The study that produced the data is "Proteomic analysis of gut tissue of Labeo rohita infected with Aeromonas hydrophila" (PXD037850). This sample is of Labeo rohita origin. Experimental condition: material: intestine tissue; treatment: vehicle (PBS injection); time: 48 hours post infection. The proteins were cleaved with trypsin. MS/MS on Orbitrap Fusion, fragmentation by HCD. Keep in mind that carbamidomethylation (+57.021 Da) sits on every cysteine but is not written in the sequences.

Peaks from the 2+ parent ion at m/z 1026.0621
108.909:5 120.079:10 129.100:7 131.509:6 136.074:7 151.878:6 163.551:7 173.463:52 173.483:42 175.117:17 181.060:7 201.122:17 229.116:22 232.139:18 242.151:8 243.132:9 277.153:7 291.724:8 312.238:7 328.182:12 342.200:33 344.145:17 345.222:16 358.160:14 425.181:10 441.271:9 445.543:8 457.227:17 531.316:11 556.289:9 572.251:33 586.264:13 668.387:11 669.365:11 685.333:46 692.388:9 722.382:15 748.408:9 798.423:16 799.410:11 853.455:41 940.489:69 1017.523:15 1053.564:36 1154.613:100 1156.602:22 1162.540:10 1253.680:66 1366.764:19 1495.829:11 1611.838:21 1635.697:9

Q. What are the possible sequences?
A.
#1 IDIVDELVTLSGQHSVIGR - 99%

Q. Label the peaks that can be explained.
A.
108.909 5 ?
120.079 10 ?
129.100 7 ?
131.509 6 ?
136.074 7 ?
151.878 6 ?
163.551 7 ?
173.463 52 ?
173.483 42 ?
175.117 17 y1
181.060 7 ?
201.122 17 a2
229.116 22 b2
232.139 18 y2
242.151 8 ?
243.132 9 EL internal
277.153 7 ?
291.724 8 ?
312.238 7 ?
328.182 12 DIV internal
342.200 33 b3
344.145 17 VDE internal
345.222 16 y3
358.160 14 DEL internal
425.181 10 ?
441.271 9 b4
445.543 8 ?
457.227 17 IVDE internal
531.316 11 y5
556.289 9 b5
572.251 33 ?
586.264 13 ?
668.387 11 y6
669.365 11 ?
685.333 46 b6
692.388 9 ?
722.382 15 ?
748.408 9 y14++
798.423 16 b7
799.410 11 ?
853.455 41 y8
940.489 69 y9
1017.523 15 p-NH3++
1053.564 36 y10
1154.613 100 y11
1156.602 22 ?
1162.540 10 ?
1253.680 66 y12
1366.764 19 y13
1495.829 11 y14
1611.838 21 ?
1635.697 9 ?